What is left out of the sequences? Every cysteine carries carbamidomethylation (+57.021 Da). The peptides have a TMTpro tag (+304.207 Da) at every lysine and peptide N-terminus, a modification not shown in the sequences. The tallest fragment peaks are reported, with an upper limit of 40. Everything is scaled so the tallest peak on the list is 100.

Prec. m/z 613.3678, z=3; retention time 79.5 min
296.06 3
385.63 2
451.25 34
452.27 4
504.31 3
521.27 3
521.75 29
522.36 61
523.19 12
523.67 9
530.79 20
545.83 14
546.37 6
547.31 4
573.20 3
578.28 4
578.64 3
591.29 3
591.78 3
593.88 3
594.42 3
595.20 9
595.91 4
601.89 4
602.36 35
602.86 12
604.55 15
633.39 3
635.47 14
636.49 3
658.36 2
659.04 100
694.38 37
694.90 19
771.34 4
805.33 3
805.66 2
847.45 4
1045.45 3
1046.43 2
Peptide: QISDVQDLIAK
How sure: 0.99
PTMs: only the fixed ones | Precursor error: +0.5 ppm | Share of listed intensity explained: 66% | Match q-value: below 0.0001 | Protein: Ribose ABC transport system, periplasmic ribose-binding protein RbsB (KY5_7372c, A0A291QKP0)
Ion assignments: y1 (451.25), y2 (522.36), y3 (635.47), b2 (546.37), b3 (633.39), b5 (847.45), b8^2 (602.36), b9^2 (659.04), b10^2 (694.38), y2-H2O (504.31), y7^2 or b7^2 (545.83), y1 iso1 (452.27), y2 iso1 (523.19), y3 iso1 (636.49)

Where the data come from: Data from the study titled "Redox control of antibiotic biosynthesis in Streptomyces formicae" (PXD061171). Sample origin: Streptomyces formicae. Conditions of this sample: material: whole-cell biomass; medium: SFM agar; time: 5 days growth. The protease used was trypsin. MS2 spectra: CID, acquired on Orbitrap Eclipse. Low-resolution MS/MS; allow 0.5 m/z on fragment masses.